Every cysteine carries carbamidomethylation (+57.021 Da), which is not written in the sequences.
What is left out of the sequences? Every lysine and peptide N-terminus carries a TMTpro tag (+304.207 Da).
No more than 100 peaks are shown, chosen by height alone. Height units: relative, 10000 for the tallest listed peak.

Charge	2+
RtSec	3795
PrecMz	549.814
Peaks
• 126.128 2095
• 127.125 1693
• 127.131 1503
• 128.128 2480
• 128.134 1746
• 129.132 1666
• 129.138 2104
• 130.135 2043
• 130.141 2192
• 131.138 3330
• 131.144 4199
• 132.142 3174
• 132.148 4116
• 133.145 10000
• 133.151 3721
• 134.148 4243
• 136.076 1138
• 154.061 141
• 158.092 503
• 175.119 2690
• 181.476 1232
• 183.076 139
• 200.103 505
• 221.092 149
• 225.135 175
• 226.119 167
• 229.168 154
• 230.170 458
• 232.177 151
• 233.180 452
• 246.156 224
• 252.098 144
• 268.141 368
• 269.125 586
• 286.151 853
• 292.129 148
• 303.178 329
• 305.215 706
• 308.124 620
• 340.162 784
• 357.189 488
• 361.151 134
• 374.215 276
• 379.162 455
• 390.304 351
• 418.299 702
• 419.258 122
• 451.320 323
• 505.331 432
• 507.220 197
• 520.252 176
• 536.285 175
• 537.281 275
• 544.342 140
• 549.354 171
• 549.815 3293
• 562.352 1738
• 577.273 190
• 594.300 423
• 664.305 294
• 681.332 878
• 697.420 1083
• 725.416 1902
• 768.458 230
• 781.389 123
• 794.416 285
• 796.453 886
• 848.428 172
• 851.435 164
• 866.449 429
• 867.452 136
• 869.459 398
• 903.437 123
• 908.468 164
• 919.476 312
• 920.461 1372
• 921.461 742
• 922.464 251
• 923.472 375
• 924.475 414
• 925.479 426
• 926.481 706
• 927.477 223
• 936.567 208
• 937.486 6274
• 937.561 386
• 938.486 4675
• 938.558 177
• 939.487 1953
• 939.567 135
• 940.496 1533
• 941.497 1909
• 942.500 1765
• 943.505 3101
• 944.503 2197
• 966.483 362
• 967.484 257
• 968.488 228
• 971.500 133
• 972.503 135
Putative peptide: LSGYAQR
Assignment confidence: near certain, 99%
PTMs: only the fixed ones
Bond coverage: 6 of 6
Order not shown by the fragments: none
Peak identities:
y1: 175.119
y2: 303.178
y3: 374.215
y4: 537.281
y5: 594.300
y6: 681.332
b1: 418.299
b2: 505.331
b3: 562.352
b4: 725.416
b5: 796.453
y1-NH3: 158.092
y2-NH3: 286.151
y3-NH3: 357.189
y4-NH3: 520.252
y5-NH3: 577.273
y6-NH3: 664.305
b3-H2O: 544.342
a1: 390.304
a4: 697.420
a5: 768.458
precursor 2+: 549.815
internal GYA: 292.129
internal SGY: 308.124
internal SGYA: 379.162
imm(Y): 136.076
intact tag: 305.215
tag reporter: 126.128
tag reporter: 127.125
tag reporter: 127.131
tag reporter: 128.128
tag reporter: 128.134
tag reporter: 129.132
tag reporter: 129.138
tag reporter: 130.135
tag reporter: 130.141
tag reporter: 131.138
tag reporter: 131.144
tag reporter: 132.142
tag reporter: 132.148
tag reporter: 133.145
tag reporter: 133.151
tag reporter: 134.148

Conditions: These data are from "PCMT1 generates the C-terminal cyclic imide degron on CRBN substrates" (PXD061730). Species listed for the study: Homo sapiens and Mus musculus. Recorded for this sample: run type: fraction series; material: hippocampus; tmt channels: wild type and Crbn knockout mice (4 each); fraction: 14. The protease here was trypsin. MS2 spectra: HCD, acquired on Orbitrap Eclipse.